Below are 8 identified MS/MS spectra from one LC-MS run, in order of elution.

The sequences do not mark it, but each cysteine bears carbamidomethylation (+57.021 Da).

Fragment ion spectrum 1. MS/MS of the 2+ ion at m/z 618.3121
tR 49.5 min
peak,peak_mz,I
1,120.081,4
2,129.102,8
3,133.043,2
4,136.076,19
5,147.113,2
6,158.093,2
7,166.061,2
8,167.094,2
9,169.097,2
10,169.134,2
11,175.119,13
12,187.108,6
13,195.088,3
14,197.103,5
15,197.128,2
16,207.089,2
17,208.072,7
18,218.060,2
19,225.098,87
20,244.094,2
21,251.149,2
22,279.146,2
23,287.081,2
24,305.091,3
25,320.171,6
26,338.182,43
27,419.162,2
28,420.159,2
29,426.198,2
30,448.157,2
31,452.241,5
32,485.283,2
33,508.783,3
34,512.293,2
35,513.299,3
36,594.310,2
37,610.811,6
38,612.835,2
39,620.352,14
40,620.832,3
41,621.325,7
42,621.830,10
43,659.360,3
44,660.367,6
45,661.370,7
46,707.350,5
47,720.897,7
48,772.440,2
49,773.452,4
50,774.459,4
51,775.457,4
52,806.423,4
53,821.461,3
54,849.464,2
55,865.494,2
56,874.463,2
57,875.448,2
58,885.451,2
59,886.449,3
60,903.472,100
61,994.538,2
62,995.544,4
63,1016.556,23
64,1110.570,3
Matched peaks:
175.119,y1 +R
512.293,y4 +SLH
659.360,y5 +F
772.440,y6 +I
244.094,b2 +QD
158.093,y1-NH3
120.081,immonium F
136.076,immonium Y
First choice: QDGYIFSLHR, probability 0.90
Modifications: none
Calculated monoisotopic mass: 1234.6095 Da
Explained intensity: 10%
Backbone bonds with an ion: 5 of 9
Taxon: Dicentrarchus labrax

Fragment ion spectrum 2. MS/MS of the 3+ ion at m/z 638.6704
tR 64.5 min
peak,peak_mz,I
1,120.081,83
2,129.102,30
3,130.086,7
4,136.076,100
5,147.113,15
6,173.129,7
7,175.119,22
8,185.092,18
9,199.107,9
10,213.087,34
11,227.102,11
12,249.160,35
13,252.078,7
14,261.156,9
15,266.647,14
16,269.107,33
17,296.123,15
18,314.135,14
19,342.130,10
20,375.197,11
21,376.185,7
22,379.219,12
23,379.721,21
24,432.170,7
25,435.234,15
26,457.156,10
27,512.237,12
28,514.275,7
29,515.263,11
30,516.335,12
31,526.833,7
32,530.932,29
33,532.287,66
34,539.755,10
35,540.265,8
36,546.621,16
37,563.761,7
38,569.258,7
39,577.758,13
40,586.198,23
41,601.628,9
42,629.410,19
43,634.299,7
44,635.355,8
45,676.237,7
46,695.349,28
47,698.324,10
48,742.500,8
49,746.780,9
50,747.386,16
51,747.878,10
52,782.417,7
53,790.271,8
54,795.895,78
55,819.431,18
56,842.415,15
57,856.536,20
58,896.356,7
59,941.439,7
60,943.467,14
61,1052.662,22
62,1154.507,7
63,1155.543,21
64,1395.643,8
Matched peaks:
175.119,y1 +R
629.410,y5
742.500,y6 +I
856.536,y7 +N
1052.662,y9 +PV
526.833,y9 2+
514.275,y13 3+
819.431,y14 2+ +P
546.621,y14 3+
1154.507,b10-H2O
249.160,a2
342.130,internal-PED
457.156,internal-PEDD
586.198,internal-PEDDE
136.076,immonium Y
First choice: LYPEDDEPVNILNVKR, probability 0.90
Modifications: none
Calculated monoisotopic mass: 1912.9894 Da
Explained intensity: 28%
Backbone bonds with an ion: 7 of 15
Taxon: Dicentrarchus labrax

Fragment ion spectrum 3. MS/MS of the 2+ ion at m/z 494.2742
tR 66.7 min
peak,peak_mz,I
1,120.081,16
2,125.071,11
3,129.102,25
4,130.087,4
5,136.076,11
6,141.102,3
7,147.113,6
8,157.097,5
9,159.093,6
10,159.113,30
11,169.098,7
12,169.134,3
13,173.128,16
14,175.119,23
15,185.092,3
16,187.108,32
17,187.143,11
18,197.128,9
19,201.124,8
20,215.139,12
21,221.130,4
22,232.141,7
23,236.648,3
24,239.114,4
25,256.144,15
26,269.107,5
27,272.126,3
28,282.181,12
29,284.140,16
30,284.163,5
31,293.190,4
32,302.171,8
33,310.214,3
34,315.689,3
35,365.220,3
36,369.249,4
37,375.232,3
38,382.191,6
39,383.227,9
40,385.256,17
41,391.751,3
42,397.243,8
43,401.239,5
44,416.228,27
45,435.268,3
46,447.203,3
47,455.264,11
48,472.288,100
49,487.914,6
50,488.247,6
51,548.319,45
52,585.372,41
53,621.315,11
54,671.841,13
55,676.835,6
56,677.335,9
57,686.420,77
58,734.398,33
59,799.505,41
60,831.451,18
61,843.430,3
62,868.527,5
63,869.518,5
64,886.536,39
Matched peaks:
175.119,y1 +R
385.256,y3 +PL
548.319,y4 +Y
734.398,y5 +W
831.451,y6 +P
416.228,y6 2+
157.097,b2 +GV
129.102,a2
447.203,internal-PWY
136.076,immonium Y
159.093,immonium W
First choice: GVPWYPLR, probability 0.99
Modifications: none
Calculated monoisotopic mass: 986.5338 Da
Explained intensity: 24%
Backbone bonds with an ion: 5 of 7
Taxon: Dicentrarchus labrax

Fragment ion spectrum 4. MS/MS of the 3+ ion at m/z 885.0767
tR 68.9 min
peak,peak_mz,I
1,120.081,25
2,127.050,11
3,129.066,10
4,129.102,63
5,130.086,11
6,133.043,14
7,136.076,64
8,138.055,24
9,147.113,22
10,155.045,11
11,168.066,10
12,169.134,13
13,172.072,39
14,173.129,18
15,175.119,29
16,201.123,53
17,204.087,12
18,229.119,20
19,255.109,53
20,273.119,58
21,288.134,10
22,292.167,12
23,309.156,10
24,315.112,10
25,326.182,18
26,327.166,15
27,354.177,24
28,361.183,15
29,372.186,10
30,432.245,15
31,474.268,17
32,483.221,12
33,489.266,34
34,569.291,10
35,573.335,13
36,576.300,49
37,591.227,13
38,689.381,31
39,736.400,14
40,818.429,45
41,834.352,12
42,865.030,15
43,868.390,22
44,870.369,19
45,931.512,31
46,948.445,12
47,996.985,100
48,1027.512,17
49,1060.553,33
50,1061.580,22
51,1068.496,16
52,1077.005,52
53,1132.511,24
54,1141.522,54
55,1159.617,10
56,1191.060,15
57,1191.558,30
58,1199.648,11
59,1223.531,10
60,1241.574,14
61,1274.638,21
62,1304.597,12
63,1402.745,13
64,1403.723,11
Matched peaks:
147.113,y1 +K
432.245,y4 +PST
489.266,y5 +G
576.300,y6 +S
689.381,y7 +I
818.429,y8 +E
931.512,y9 +I
1060.553,y10 +E
1159.617,y11 +V
1274.638,y12 +D
1402.745,y13 +K
948.445,y17 2+
996.985,y18 2+ +P
1077.005,y19 2+ +C
1141.522,y20 2+ +E
1191.060,y21 2+ +V
1241.574,y22 2+ +T
172.072,b2 +GN
273.119,b3 +T
372.186,b4 +V
129.102,y1-H2O
130.086,y1-NH3
1068.496,y19-NH3 2+
1132.511,y20-H2O 2+
155.045,b2-NH3
255.109,b3-H2O
354.177,b4-H2O
483.221,b5-H2O
173.129,internal-TV-CO
201.123,internal-TV
229.119,internal-VE
315.112,internal-CPG
591.227,internal-PGCFE
120.081,immonium F
133.043,immonium C(cam)
1191.558,y21 2+ iso1
First choice: GNTVECPGCFEKDVEIEISGPSTK, probability 0.99
Modifications: only the fixed ones
Calculated monoisotopic mass: 2652.2047 Da
Explained intensity: 70%
Backbone bonds with an ion: 17 of 23
Taxon: Dicentrarchus labrax

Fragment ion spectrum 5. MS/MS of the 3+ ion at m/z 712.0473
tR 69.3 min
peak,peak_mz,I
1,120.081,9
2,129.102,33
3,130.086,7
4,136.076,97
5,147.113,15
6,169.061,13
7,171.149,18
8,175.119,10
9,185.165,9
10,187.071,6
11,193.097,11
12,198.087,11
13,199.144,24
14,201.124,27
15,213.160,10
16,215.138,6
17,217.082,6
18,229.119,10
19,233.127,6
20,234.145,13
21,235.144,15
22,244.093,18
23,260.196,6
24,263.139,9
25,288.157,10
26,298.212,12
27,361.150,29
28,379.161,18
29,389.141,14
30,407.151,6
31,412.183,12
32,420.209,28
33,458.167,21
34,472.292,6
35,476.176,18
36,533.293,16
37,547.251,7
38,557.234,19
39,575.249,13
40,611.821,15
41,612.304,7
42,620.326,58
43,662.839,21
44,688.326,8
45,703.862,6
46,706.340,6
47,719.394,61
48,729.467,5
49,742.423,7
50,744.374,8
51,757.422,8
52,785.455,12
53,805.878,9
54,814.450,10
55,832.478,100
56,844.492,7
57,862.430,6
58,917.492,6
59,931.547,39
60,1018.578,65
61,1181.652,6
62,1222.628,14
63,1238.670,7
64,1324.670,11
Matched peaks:
147.113,y1 +K
260.196,y2 +I
1222.628,y11
611.821,y11 2+
805.878,y15 2+
862.430,y16 2+ +I
199.144,b2 +VV
298.212,b3 +V
129.102,y1-H2O
130.086,y1-NH3
171.149,a2
136.076,immonium Y
First choice: VVVLITDGDPSDSDKYGIIK, probability 0.90
Modifications: none
Calculated monoisotopic mass: 2133.1205 Da
Explained intensity: 23%
Backbone bonds with an ion: 7 of 19
Looks chimeric with: EGGYSVIVSIGESK/2 at m/z 712.87, with b2 187.071, y2 234.145, b3 244.093, y4 420.209, y5 533.293, y6 620.326, b7 706.340, y7 719.394, y8 832.478, y9 931.547, y10 1018.578, y12 1238.670

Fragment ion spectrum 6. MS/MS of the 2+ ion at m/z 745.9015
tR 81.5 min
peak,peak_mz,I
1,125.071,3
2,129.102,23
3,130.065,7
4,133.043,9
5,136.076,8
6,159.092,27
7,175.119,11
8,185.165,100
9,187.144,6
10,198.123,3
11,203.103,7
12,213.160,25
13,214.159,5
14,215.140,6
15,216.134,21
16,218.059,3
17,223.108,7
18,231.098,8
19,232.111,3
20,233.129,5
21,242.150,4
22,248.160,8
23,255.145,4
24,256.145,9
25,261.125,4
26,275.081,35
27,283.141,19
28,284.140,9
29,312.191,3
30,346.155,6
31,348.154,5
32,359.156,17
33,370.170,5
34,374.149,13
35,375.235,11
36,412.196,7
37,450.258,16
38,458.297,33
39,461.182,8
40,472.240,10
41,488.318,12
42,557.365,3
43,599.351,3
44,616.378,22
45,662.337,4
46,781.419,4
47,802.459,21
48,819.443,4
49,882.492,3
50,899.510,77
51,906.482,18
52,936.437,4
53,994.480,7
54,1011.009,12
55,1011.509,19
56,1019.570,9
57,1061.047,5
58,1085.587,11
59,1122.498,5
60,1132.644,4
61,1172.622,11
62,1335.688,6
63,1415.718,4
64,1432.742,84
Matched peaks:
248.160,y2 +TK
458.297,y4 +PI
557.365,y5 +V
819.443,y7 +MM
906.482,y8 +S
1019.570,y9 +I
1132.644,y10 +L
231.098,b2 +TE
359.156,b3 +Q
472.240,b4 +L
129.102,y1-H2O
203.103,a2
First choice: TEQLISMMVPITK, probability 0.90
Modifications: none
Calculated monoisotopic mass: 1489.7884 Da
Explained intensity: 17%
Backbone bonds with an ion: 8 of 12
Taxon: Dicentrarchus labrax
Looks chimeric with: IVGGCVSKPYSWPWQISLR/3 at m/z 745.06, with y1 175.119, b2 213.160, y3 375.235, y4 488.318, y5 616.378, y6 802.459, y7 899.510, y8 1085.587, y9 1172.622, y10 1335.688, y11 1432.742

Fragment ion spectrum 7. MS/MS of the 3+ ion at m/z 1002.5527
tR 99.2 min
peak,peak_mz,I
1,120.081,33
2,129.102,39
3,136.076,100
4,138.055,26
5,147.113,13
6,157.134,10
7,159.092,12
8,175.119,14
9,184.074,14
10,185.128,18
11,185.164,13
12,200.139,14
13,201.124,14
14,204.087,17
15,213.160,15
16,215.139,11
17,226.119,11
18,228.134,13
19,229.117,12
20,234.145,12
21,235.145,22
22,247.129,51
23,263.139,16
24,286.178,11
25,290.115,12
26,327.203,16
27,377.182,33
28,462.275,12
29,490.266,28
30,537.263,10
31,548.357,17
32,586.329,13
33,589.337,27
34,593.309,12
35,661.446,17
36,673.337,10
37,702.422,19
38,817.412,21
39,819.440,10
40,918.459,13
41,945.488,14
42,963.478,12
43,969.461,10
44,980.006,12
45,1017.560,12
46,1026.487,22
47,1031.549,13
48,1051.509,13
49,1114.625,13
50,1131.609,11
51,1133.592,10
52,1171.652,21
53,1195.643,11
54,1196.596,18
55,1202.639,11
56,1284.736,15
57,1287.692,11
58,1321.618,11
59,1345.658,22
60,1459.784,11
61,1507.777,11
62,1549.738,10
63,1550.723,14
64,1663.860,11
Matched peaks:
147.113,y1 +K
234.145,y2 +S
1017.560,y9
1131.609,y10 +N
1202.639,y11 +A
1507.777,y14 +GFT
1114.625,b10
1171.652,b11 +G
586.329,b11 2+
1284.736,b12 +L
129.102,y1-H2O
593.309,y11-NH3 2+
120.081,immonium F
First choice: RIATMSILDIGLLTGFTANTNDLNLLSK, probability 0.90
Modifications: none
Calculated monoisotopic mass: 3004.6267 Da
Explained intensity: 20%
Backbone bonds with an ion: 9 of 27
Taxon: Dicentrarchus labrax
Looks chimeric with: YVNIVIPGKEEYLTLCEVEVYGSVLD/3 at m/z 1001.18, with y2 247.129, b2 263.139, b3 377.182, b4 490.266, b5 589.337, b6 702.422

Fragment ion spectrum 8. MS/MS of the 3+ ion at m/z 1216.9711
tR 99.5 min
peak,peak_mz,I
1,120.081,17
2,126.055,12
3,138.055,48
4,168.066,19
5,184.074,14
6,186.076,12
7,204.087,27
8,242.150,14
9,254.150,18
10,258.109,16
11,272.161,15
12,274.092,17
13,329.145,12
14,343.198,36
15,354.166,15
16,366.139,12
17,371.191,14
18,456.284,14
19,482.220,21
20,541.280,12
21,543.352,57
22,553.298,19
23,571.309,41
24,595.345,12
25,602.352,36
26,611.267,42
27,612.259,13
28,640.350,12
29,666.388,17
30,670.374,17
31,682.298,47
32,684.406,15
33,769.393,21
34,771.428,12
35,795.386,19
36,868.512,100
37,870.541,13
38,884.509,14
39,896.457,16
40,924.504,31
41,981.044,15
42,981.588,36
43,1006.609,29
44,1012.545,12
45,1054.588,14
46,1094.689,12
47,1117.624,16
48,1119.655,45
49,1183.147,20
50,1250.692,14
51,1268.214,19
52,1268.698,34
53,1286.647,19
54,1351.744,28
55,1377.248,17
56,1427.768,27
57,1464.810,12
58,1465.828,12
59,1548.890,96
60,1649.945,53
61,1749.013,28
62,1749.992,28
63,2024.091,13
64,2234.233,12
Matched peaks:
1006.609,y9
1465.828,y14
924.504,y18 2+
981.044,y19 2+ +L
1054.588,y20 2+ +F
1183.147,y23 2+ +GSL
1268.214,y25 2+ +GL
1377.248,y27 2+ +SM
1427.768,y28 2+ +T
354.166,b3 +(pyro)-QEL
482.220,b4 +Q
611.267,b5 +E
682.298,b6 +A
795.386,b7 +L
329.145,internal-QEA
371.191,internal-ELQ
120.081,immonium F
First choice: (pyro)-QELQEALTSMGLGSLFLGPDLSGISDHPLKVTGVR, probability 0.90
Modifications: cyclisation to pyroglutamate on the N-terminus
Calculated monoisotopic mass: 3647.8869 Da
Explained intensity: 24%
Backbone bonds with an ion: 13 of 34
Taxon: Dicentrarchus labrax
Looks chimeric with: VPVMNVEVSTFTIPLPDFSLITMPALHVPSALSK/3 at m/z 1217.66, with b5 541.280, y6 602.352, b6 640.350, b7 769.393, y11 1119.655, y12 1250.692, y13 1351.744, y19 2024.091, y21 2234.233

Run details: Biological source: Dicentrarchus labrax. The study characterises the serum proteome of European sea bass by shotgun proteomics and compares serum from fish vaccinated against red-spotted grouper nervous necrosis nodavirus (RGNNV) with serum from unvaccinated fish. Proteolysis was carried out with trypsin. What were the spectra measured on? Orbitrap Exploris 480.